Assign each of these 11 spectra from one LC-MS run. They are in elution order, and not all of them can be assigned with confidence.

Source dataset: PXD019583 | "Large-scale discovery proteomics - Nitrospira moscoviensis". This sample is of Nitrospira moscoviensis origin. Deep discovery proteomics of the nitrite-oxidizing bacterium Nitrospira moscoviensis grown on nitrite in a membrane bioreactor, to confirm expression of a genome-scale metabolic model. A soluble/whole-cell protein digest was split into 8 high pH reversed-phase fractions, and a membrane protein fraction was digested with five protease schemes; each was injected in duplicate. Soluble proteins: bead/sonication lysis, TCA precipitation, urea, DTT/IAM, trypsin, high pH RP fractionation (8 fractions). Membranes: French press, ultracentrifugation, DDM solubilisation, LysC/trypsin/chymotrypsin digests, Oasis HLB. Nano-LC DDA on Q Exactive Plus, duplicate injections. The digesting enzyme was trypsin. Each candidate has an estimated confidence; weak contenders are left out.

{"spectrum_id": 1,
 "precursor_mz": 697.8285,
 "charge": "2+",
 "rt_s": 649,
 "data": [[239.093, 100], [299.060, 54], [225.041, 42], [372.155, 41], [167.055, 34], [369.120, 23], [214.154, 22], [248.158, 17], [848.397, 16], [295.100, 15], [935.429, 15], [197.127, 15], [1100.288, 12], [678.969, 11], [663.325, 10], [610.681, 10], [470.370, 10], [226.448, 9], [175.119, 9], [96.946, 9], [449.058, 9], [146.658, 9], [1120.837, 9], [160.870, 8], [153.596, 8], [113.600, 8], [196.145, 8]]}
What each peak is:
mz,ion
248.158,y2
663.325,y7
848.397,y9
935.429,y10
372.155,b3-NH3
214.154,a2
Proposed sequence: QLM(+15.99)ASGQGGTAETK
Probability correct: 90%
Next best: none found
Calculated monoisotopic mass: 1393.6507 Da | Precursor mass error: -5.9 ppm | Observed mass: 1393.642 Da

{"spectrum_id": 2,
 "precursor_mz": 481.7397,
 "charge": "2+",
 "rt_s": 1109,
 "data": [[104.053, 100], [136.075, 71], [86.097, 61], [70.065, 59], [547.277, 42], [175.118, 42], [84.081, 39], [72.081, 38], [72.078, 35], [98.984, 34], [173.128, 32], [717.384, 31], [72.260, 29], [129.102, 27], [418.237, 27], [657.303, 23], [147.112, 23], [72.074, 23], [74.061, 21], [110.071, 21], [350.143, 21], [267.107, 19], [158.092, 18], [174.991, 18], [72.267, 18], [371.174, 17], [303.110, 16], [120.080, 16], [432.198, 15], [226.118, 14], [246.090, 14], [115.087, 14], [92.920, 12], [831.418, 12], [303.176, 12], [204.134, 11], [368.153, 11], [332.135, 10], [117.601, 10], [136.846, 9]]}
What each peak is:
mz,ion
175.118,y1
418.237,y4
547.277,y5
717.384,y7
831.418,y8
246.090,b2
303.110,b3
158.092,y1-NH3
74.061,imm. T
86.097,imm. L/I
104.053,imm. M
Proposed sequence: MNGIEATAR
Probability correct: 99%
Next best: none found
Calculated monoisotopic mass: 961.4651 Da | Precursor mass error: -0.3 ppm | Observed mass: 961.465 Da

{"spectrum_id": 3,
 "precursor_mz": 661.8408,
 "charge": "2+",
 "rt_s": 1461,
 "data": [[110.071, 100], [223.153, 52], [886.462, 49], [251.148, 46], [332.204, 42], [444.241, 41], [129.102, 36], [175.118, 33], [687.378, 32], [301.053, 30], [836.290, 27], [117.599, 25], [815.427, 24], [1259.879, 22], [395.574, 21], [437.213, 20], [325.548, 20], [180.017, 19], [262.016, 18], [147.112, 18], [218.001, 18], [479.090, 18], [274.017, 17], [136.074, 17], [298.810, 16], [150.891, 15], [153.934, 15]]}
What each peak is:
mz,ion
175.118,y1
687.378,y6
815.427,y7
886.462,y8
437.213,b4
110.071,imm. H
Proposed sequence: LGEHAQALEQAR
Probability correct: 90%
Next best: none found
Calculated monoisotopic mass: 1321.6739 Da | Precursor mass error: -5.1 ppm | Observed mass: 1321.667 Da

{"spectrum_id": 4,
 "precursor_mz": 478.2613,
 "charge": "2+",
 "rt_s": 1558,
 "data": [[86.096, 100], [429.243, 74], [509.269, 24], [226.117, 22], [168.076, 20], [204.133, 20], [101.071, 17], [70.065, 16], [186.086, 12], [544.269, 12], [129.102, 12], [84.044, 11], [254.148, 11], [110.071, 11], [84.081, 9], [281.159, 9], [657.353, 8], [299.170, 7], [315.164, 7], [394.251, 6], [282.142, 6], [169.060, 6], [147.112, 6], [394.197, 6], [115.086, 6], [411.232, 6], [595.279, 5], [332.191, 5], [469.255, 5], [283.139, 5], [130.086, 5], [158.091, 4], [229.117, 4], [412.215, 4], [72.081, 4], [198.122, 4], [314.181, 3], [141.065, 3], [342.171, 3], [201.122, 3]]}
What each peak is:
mz,ion
147.112,y1
204.133,y2
332.191,y3
429.243,y4
544.269,y5
657.353,y6
186.086,b2
299.170,b3
129.102,y1-H2O
130.086,y1-NH3
314.181,y3-H2O
315.164,y3-NH3
411.232,y4-H2O
412.215,y4-NH3
168.076,b2-H2O
169.060,b2-NH3
281.159,b3-H2O
282.142,b3-NH3
509.269,b5-H2O
101.071,a1
158.091,a2
469.255,p-H2O^2
198.122,internal-PQ-CO
201.122,internal-LD-CO
226.117,internal-PQ
229.117,internal-LD
283.139,internal-PQG
70.065,imm. P
84.044,imm. Q-NH3
84.081,imm. K-NH3
86.096,imm. L/I
Proposed sequence: QGILDPQGK
Probability correct: 99%
Next best: none found
Calculated monoisotopic mass: 954.5134 Da | Precursor mass error: -5.6 ppm | Observed mass: 954.508 Da

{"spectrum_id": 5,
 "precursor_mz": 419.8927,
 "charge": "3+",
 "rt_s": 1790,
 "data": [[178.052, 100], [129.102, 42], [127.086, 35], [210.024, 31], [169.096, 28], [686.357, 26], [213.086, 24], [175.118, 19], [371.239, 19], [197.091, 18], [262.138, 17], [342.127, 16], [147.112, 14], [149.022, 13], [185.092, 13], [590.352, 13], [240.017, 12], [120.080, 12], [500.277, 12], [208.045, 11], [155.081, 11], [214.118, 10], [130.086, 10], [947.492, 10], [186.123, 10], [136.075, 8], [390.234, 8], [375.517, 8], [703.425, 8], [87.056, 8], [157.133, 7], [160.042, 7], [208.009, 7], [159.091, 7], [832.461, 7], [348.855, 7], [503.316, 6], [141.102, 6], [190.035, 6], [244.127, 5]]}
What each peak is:
mz,ion
147.112,y1
262.138,y2
390.234,y3
503.316,y4
590.352,y5
703.425,y6
832.461,y7
947.492,y8
348.855,y9^3
214.118,b2
129.102,y1-H2O
130.086,y1-NH3
244.127,y2-H2O
197.091,b2-NH3
186.123,a2
342.127,internal-PDE
87.056,imm. N
Proposed sequence: VNPDELSLKDK
Probability correct: 99%
Next best: none found
Calculated monoisotopic mass: 1256.6612 Da | Precursor mass error: -3.9 ppm | Observed mass: 1256.656 Da

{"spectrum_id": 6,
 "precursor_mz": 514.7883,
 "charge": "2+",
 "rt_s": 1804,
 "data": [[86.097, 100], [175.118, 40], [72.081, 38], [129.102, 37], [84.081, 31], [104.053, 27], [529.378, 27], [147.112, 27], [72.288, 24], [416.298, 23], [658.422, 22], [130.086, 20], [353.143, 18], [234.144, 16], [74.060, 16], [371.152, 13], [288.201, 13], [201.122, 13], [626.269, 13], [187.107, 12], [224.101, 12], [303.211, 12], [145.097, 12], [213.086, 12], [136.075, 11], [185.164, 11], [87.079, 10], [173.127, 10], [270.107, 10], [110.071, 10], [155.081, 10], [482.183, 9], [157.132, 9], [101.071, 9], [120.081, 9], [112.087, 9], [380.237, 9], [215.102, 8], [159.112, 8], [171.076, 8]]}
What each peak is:
mz,ion
147.112,y1
303.211,y2
416.298,y3
529.378,y4
658.422,y5
380.237,y6^2
270.107,b3
371.152,b4
129.102,y1-H2O
130.086,y1-NH3
353.143,b4-H2O
482.183,b5-H2O
171.076,a2
74.060,imm. T
84.081,imm. K-NH3
86.097,imm. L/I
101.071,imm. Q
112.087,imm. R-NH3
Proposed sequence: (-17.03)-QSATEIIRK
Probability correct: 99%
Next best: none found
Calculated monoisotopic mass: 1027.5662 Da | Precursor mass error: -4.0 ppm | Observed mass: 1027.562 Da

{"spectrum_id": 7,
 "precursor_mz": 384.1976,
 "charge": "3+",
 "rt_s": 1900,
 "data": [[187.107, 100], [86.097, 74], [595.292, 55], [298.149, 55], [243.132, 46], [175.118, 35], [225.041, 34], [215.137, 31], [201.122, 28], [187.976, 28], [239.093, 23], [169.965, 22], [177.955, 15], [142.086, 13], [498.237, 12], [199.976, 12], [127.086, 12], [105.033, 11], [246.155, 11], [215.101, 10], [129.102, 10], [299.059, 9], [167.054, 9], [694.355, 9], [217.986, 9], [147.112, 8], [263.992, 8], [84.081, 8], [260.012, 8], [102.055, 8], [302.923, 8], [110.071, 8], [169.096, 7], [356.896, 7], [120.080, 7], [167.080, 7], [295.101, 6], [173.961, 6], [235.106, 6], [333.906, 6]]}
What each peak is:
mz,ion
175.118,y1
498.237,y4
595.292,y5
298.149,y5^2
694.355,y6
215.101,b2
187.107,a2
215.137,internal-LE-CO
243.132,internal-LE
86.097,imm. L/I
102.055,imm. E
110.071,imm. H
Proposed sequence: DVLEVPGHER
Probability correct: 99%
Next best: none found
Calculated monoisotopic mass: 1149.5778 Da | Precursor mass error: -6.0 ppm | Observed mass: 1149.571 Da

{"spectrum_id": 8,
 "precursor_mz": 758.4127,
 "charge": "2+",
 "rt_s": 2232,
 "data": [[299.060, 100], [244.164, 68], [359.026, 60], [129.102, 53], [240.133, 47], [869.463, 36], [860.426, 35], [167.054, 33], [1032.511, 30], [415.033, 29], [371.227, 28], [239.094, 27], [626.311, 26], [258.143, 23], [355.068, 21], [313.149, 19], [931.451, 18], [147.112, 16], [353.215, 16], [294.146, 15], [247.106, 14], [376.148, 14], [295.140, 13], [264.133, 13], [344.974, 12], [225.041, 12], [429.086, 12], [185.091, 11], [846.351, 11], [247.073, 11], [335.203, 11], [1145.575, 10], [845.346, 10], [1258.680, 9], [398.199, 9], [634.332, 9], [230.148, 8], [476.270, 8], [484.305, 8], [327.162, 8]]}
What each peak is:
mz,ion
147.112,y1
476.270,y4
634.332,y6
860.426,y8
931.451,y9
1032.511,y10
1258.680,y12
258.143,b2
371.227,b3
484.305,b4
129.102,y1-H2O
240.133,b2-H2O
353.215,b3-H2O
230.148,a2
Proposed sequence: EKLITAPEGTSLEK
Probability correct: 99%
Next best: none found
Calculated monoisotopic mass: 1514.8192 Da | Precursor mass error: -5.5 ppm | Observed mass: 1514.811 Da

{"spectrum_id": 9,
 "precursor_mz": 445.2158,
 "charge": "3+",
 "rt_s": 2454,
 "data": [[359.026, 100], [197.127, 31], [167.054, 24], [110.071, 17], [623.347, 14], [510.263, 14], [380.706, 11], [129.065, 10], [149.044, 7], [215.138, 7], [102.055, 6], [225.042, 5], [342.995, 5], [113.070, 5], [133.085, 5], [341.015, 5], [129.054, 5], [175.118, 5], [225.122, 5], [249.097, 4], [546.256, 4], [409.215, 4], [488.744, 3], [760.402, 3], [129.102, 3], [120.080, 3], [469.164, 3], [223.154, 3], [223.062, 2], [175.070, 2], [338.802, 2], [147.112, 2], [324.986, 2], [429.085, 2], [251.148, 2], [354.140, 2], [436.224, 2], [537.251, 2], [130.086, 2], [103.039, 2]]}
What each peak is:
mz,ion
175.118,y1
409.215,y3
510.263,y4
623.347,y5
760.402,y6
380.706,y6^2
488.744,y8^2
546.256,y9^2
436.224,y7-H2O^2
537.251,y9-H2O^2
225.122,b2-H2O
102.055,a1
215.138,a2
354.140,internal-SEH
469.164,internal-DSEH
110.071,imm. H
120.080,imm. F
Proposed sequence: EIDSEHLTSFR
Probability correct: 99%
Next best: none found
Calculated monoisotopic mass: 1332.6310 Da | Precursor mass error: -4.1 ppm | Observed mass: 1332.626 Da

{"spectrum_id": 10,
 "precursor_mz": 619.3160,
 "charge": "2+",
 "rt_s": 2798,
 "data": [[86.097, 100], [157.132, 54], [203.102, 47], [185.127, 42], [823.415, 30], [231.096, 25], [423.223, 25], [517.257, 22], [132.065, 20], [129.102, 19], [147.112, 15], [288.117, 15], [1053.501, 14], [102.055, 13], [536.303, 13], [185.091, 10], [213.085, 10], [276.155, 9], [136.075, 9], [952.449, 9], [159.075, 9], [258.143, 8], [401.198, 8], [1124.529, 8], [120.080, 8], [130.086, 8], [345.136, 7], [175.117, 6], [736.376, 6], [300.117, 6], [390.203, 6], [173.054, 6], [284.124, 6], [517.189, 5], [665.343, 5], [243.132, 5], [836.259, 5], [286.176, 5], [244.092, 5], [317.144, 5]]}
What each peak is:
mz,ion
147.112,y1
276.155,y2
423.223,y3
536.303,y4
665.343,y5
736.376,y6
823.415,y7
952.449,y8
1053.501,y9
1124.529,y10
185.127,b2
286.176,b3
129.102,y1-H2O
130.086,y1-NH3
258.143,y2-H2O
157.132,a2
159.075,internal-SA
203.102,internal-TE-CO
213.085,internal-TE-H2O
231.096,internal-TE
243.132,internal-EL
288.117,internal-ESA
390.203,internal-ELF
401.198,internal-SAEL
86.097,imm. L/I
102.055,imm. E
120.080,imm. F
Proposed sequence: LATESAELFEK
Probability correct: 99%
Next best: none found
Calculated monoisotopic mass: 1236.6238 Da | Precursor mass error: -5.1 ppm | Observed mass: 1236.617 Da

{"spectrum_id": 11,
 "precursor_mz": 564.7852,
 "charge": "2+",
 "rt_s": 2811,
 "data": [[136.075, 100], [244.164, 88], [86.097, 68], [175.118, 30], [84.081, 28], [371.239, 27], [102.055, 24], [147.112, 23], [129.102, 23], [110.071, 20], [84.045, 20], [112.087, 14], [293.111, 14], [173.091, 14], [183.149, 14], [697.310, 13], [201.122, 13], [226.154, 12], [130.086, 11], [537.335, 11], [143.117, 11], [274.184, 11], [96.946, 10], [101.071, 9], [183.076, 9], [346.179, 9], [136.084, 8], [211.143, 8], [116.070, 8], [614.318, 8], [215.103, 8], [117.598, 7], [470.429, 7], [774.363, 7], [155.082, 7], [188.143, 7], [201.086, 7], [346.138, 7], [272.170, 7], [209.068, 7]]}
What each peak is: none made
Proposed sequence: no confident match
Observed mass: 1127.556 Da